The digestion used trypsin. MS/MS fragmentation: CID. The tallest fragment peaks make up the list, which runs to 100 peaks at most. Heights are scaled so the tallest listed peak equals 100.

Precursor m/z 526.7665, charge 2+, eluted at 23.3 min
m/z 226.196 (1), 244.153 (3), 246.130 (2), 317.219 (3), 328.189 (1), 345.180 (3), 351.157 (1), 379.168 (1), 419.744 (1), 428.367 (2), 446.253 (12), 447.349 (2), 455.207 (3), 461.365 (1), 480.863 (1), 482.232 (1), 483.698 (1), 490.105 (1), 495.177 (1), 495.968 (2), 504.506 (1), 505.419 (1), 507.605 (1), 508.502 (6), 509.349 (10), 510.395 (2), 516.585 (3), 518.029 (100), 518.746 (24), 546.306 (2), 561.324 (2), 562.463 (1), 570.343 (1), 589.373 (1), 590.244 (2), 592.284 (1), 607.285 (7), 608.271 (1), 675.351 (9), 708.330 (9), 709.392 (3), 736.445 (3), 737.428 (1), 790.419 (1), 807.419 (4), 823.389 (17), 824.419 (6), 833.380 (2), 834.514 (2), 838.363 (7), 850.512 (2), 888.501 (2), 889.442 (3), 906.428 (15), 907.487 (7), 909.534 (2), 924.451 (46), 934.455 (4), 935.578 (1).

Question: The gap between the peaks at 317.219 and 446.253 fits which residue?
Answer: That is a gap of 129.034, so it matches glutamate (E) (residue mass 129.043).

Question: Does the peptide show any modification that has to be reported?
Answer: Nope.

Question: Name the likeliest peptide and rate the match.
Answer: {"KTDFDEAVK": "high"}

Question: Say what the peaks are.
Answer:
ion	m/z
y3	317.22
b3	345.18
y4	446.25
b5-NH3	590.24
b5	607.29
y6	708.33
y7	823.39
b8	906.43
y8	924.45

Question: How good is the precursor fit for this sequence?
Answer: Computed m/z 526.7666, giving -0.1 ppm error.